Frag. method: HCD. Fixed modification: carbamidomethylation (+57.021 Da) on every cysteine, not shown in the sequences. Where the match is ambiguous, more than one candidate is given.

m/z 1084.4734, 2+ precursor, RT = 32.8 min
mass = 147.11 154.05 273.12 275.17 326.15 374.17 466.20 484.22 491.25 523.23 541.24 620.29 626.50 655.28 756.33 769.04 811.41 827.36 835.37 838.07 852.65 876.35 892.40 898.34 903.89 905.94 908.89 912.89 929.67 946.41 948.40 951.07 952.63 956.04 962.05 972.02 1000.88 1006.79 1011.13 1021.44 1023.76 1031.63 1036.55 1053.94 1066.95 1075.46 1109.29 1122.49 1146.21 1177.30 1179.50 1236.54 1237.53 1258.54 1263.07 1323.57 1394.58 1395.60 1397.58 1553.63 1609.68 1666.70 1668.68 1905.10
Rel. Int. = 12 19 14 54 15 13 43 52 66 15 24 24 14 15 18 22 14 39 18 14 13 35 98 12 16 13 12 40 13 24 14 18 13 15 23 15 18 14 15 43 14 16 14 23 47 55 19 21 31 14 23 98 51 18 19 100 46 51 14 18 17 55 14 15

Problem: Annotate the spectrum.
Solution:
147.11,y1
275.17,y3
491.25,y5
620.29,y6
835.37,y9
892.40,y10
1021.44,y11
1122.49,y12
1179.50,y13
1236.54,y14
1323.57,y15
1394.58,y16
1609.68,y19
1666.70,y20
912.89,y22(2+)
948.40,y23(2+)
273.12,b4
903.89,y22-18(2+)
326.15,b5-18
484.22,b7-18
541.24,b8-18
655.28,b10-18
756.33,b11-18
827.36,b12-18
1258.54,b17-18
1075.46,precursor-18(2+)
1395.60,y16 isotope

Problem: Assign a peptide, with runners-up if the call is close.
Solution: AGSGAGTGGGTASGGTEGGSAESEGAK (0.99)

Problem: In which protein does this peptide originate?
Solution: Heterogeneous nuclear ribonucleoprotein D0 (HNRNPD, Q14103), residues 41 to 67.